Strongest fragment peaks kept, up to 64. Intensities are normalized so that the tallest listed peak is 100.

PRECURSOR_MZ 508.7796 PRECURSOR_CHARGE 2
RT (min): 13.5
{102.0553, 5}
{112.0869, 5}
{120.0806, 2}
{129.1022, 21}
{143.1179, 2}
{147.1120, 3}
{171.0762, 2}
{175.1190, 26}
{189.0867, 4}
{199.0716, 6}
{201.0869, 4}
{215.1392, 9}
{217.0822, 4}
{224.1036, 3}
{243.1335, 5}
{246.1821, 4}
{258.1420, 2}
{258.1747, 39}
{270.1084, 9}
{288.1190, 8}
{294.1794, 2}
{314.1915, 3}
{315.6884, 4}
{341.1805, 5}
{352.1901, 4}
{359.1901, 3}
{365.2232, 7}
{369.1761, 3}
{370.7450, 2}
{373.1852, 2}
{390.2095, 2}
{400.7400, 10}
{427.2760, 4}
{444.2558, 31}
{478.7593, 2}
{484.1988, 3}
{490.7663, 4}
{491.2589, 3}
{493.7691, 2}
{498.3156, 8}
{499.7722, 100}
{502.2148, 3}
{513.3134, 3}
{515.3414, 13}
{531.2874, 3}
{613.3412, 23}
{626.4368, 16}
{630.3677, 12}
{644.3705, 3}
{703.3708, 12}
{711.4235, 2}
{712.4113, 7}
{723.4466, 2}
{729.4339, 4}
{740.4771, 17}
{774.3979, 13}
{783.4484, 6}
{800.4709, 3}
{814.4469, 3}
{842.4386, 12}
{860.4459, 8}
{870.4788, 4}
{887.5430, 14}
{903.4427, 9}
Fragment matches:
- 102.0553: a1
- 112.0869: R-NH3 immonium
- 175.1190: y1
- 189.0867: a2
- 199.0716: b2-H2O
- 217.0822: b2
- 258.1747: y4 2+
- 270.1084: b3-H2O
- 288.1190: b3
- 314.1915: y2-NH3
- 315.6884: y5 2+
- 365.2232: y6 2+
- 369.1761: b4-H2O
- 400.7400: y7 2+
- 427.2760: y3-NH3
- 444.2558: y8 2+
- 484.1988: b5-H2O
- 498.3156: y4-NH3
- 499.7722: parent-H2O 2+
- 502.2148: b5
- 515.3414: y4
- 613.3412: y5-NH3
- 630.3677: y5
- 711.4235: y6-H2O
- 712.4113: y6-NH3
- 729.4339: y6
- 783.4484: y7-NH3
- 800.4709: y7
- 814.4469: a8
- 842.4386: b8
- 870.4788: y8-NH3
Best match: ESAVDAIRR - 99%
PTMs: none
Chemical formula: C41H73N15O15
Monoisotopic mass: 1015.5411 Da
Precursor mass error: +3.5 ppm
Explained intensity: 66%
Bonds covered: 6 of 8
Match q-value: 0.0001
Taxon: Cellulophaga lytica

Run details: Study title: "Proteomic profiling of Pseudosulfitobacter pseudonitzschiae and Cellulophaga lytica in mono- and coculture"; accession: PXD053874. Species listed for the study: Cellulophaga lytica and Pseudosulfitobacter pseudonitzschiae. Digestion was done with trypsin. Precursors were fragmented using HCD; instrument: Orbitrap Exploris 480.